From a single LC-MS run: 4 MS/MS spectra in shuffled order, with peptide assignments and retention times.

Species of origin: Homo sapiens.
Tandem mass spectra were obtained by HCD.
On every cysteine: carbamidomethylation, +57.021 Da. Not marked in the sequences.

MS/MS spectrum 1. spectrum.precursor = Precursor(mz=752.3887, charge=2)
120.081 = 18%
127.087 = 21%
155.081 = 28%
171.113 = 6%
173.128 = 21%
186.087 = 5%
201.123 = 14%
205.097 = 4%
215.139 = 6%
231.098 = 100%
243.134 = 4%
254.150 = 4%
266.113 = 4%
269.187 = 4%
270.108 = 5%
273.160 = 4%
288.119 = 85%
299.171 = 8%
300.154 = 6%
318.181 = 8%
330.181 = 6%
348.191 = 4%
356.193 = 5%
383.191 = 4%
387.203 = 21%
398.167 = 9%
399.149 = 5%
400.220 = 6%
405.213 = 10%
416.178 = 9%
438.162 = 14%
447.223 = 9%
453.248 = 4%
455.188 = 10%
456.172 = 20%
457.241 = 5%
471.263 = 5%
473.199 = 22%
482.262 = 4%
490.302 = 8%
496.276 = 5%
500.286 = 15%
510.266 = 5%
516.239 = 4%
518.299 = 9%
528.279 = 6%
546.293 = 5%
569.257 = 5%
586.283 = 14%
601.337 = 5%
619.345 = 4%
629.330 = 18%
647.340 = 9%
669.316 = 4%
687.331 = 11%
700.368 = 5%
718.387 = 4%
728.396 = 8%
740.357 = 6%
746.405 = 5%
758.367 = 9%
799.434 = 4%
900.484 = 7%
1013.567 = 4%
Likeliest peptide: SLFGLEVATLGQGPD
Probability correct: 0.99
Peak labels: 120.081 (immonium F) | 127.087 (internal-GP-CO) | 155.081 (internal-GP) | 171.113 (internal-GL) | 173.128 (a2) | 186.087 (internal-GQ) | 201.123 (b2) | 205.097 (internal-FG) | 215.139 (internal-TL) | 231.098 (y2) | 243.134 (internal-LE) | 270.108 (y3-H2O) | 288.119 (y3) | 299.171 (internal-LGQ) | 300.154 (internal-GLE) | 318.181 (internal-LFG) | 330.181 (b3-H2O) | 348.191 (b3) | 356.193 (internal-LGQG) | 387.203 (b4-H2O) | 398.167 (y4-H2O) | 399.149 (y4-NH3) | 400.220 (internal-TLGQ) | 405.213 (b4) | 416.178 (y4) | 447.223 (internal-FGLE) | 455.188 (y5-H2O) | 456.172 (y5-NH3) | 473.199 (y5) | 490.302 (a5) | 500.286 (b5-H2O) | 518.299 (b5) | 569.257 (y6-NH3) | 586.283 (y6) | 619.345 (a6) | 629.330 (b6-H2O) | 647.340 (b6) | 669.316 (y7-H2O) | 687.331 (y7) | 728.396 (b7-H2O) | 740.357 (y8-H2O) | 746.405 (b7) | 758.367 (y8) | 799.434 (b8-H2O) | 900.484 (b9-H2O) | 1013.567 (b10-H2O)
Eluted at 59.1 min

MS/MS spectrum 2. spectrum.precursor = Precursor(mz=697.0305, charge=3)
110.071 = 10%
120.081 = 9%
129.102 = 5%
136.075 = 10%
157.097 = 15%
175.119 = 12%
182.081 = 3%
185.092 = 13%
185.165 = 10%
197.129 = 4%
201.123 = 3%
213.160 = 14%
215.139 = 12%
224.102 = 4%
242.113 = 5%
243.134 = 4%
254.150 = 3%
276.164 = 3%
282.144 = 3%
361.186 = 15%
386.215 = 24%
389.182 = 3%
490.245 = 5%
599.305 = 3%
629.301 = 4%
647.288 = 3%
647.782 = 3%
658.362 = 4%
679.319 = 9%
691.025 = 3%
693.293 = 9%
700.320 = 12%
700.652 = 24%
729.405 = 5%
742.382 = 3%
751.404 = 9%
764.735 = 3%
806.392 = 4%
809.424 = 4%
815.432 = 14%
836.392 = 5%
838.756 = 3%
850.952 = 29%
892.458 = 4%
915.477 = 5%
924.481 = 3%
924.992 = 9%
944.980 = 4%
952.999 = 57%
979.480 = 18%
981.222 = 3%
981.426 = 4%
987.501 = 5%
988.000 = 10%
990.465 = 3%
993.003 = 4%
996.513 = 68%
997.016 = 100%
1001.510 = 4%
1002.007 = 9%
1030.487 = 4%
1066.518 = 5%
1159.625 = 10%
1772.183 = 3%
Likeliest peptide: PSGFAQWRPVAYSQKPGGR
Probability correct: 0.99
Peak labels: 120.081 (immonium F) | 136.075 (immonium Y) | 157.097 (a2) | 175.119 (y1) | 185.092 (b2) | 197.129 (internal-PV) | 224.102 (b3-H2O) | 242.113 (b3) | 361.186 (a4) | 386.215 (y4) | 389.182 (b4) | 599.305 (b11²⁺) | 658.362 (y12²⁺) | 691.025 (parent-H2O³⁺) | 729.405 (y7) | 751.404 (y13²⁺) | 815.432 (y14²⁺) | 850.952 (y15²⁺) | 892.458 (y8) | 915.477 (y16-H2O²⁺) | 924.481 (y16²⁺) | 952.999 (y17²⁺) | 987.501 (y18-H2O²⁺) | 988.000 (y18-NH3²⁺) | 996.513 (y18²⁺) | 997.016 (y18²⁺ M+1) | 1159.625 (y11)
Eluted at 44.9 min

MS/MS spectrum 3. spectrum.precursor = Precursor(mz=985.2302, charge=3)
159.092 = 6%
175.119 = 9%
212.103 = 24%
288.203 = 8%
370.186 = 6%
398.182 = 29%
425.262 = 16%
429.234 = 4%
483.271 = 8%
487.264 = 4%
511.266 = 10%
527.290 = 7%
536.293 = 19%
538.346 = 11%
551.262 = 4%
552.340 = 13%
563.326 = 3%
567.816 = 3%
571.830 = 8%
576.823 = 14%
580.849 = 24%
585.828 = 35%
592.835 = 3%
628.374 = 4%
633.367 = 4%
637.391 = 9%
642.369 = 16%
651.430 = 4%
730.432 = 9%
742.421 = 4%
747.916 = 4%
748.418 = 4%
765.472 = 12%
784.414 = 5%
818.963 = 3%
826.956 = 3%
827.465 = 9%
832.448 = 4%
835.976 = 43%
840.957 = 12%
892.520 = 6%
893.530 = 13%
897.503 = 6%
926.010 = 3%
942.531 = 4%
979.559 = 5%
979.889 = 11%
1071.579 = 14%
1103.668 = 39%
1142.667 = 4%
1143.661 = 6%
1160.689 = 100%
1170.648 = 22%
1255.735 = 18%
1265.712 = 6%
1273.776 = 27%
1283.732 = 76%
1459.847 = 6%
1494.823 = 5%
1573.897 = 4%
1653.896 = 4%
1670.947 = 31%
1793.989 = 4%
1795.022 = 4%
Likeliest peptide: EKTRQVSLEVIPNWLGPLQNLLHIR
Probability correct: 0.99
Peak labels: 159.092 (immonium W) | 175.119 (y1) | 212.103 (internal-PN) | 288.203 (y2) | 398.182 (internal-PNW) | 425.262 (y3) | 429.234 (internal-VSLE) | 511.266 (internal-IPNW) | 527.290 (b9-H2O²⁺) | 536.293 (b9²⁺) | 538.346 (y4) | 552.340 (y9²⁺) | 576.823 (b10-H2O²⁺) | 580.849 (y10²⁺) | 585.828 (b10²⁺) | 633.367 (b11-H2O²⁺) | 637.391 (y11²⁺) | 642.369 (b11²⁺) | 651.430 (y5) | 730.432 (y12²⁺) | 742.421 (b6) | 747.916 (b13²⁺) | 748.418 (b13²⁺ M+1) | 765.472 (y6) | 827.465 (y14-NH3²⁺) | 832.448 (b14-NH3²⁺) | 835.976 (y14²⁺) | 840.957 (b14²⁺) | 892.520 (y15²⁺) | 893.530 (y7) | 897.503 (b15²⁺) | 926.010 (b16²⁺) | 942.531 (b8) | 979.559 (parent-NH3³⁺) | 979.889 (parent-NH3³⁺ M+1) | 1071.579 (b9) | 1103.668 (y9) | 1143.661 (y10-NH3) | 1160.689 (y10) | 1170.648 (b10) | 1255.735 (a11) | 1265.712 (b11-H2O) | 1273.776 (y11) | 1283.732 (b11) | 1459.847 (y12) | 1494.823 (b13) | 1573.897 (y13) | 1670.947 (y14) | 1793.989 (b15)
Eluted at 60.3 min

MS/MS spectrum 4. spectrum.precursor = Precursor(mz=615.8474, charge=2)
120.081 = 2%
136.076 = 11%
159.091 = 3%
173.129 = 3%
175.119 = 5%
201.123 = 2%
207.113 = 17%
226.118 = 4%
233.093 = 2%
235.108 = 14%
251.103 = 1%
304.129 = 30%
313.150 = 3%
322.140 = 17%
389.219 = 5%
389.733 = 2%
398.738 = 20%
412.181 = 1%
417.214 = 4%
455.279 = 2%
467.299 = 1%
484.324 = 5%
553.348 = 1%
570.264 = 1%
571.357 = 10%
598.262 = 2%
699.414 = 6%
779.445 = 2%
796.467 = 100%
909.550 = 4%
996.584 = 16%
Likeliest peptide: AYSLPQSPIVR
Probability correct: 0.99
Peak labels: 136.076 (immonium Y) | 173.129 (internal-SL-CO) | 175.119 (y1) | 201.123 (internal-SL) | 207.113 (a2) | 226.118 (internal-PQ) | 233.093 (internal-YS-H2O) | 235.108 (b2) | 251.103 (internal-YS) | 304.129 (b3-H2O) | 313.150 (internal-PQS) | 322.140 (b3) | 389.733 (y7-H2O²⁺) | 398.738 (y7²⁺) | 417.214 (b4-H2O) | 455.279 (y8²⁺) | 467.299 (y4-NH3) | 484.324 (y4) | 553.348 (y5-H2O) | 571.357 (y5) | 699.414 (y6) | 779.445 (y7-NH3) | 796.467 (y7) | 909.550 (y8) | 996.584 (y9)
Eluted at 41.3 min